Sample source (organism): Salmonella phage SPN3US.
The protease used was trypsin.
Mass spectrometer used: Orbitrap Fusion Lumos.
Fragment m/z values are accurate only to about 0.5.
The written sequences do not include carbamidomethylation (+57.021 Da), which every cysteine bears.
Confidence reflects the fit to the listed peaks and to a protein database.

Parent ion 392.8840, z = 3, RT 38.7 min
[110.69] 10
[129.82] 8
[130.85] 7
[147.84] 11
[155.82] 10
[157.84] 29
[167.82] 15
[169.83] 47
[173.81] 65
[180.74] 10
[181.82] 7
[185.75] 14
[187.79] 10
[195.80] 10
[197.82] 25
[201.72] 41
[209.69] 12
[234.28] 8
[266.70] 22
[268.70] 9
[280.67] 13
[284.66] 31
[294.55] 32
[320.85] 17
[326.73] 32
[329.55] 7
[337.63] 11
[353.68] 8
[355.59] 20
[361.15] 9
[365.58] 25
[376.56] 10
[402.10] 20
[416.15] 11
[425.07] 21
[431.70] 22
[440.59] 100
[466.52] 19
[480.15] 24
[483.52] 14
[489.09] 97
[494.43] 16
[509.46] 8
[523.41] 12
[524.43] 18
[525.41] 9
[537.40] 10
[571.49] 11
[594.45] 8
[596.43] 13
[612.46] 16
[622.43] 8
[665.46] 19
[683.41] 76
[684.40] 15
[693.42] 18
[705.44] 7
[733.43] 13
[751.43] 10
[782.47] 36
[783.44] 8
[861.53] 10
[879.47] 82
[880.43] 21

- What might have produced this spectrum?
  LSPPVAEQAHK
Conf.: almost certain
Next best: nothing close

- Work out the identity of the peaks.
  440.59 → y8^2
489.09 → y9^2
494.43 → b5
612.46 → y5
683.41 → y6
684.40 → y6+i
782.47 → y7
783.44 → y7+i
879.47 → y8
880.43 → y8+i

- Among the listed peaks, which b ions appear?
  b5.

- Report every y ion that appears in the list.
  y5, y6, y7, y8 and y9.

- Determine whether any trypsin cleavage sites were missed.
  None.